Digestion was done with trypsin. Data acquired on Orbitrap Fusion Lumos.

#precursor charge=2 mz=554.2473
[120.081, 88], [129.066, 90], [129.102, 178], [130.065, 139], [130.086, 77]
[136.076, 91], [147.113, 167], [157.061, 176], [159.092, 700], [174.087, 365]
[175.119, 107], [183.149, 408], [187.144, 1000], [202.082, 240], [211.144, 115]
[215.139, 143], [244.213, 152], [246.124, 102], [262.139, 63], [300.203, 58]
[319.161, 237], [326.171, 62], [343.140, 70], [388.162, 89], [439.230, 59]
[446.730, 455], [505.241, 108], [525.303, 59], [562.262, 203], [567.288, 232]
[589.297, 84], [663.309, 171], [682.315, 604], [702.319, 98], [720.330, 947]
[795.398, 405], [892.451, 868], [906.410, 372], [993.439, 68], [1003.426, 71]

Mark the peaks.
| m/z | ion |
|---|---|
| 147.113 | y1 +K |
| 262.139 | y2 +D |
| 319.161 | y3 +G |
| 505.241 | y4 +W |
| 562.262 | y5 +G |
| 663.309 | y6 +T |
| 720.330 | y7 +G |
| 906.410 | y8 +W |
| 993.439 | y9 +S |
| 202.082 | b2 +NS |
| 388.162 | b3 +W |
| 129.102 | y1-H2O |
| 130.086 | y1-NH3 |
| 702.319 | y7-H2O |
| 174.087 | a2 |
| 159.092 | imm W |

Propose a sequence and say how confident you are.
- NSWGTGWGDK, 99%

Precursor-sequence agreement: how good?
Error in ppm: +1.7 (calculated m/z 554.2463).

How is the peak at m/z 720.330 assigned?
The peak at m/z 720.330 is y7: the last 7 residues (GTGWGDK), charge 1+.

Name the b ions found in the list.
b2 and b3.

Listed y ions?
y1, y2, y3, y4, y5, y6, y7, y8 and y9.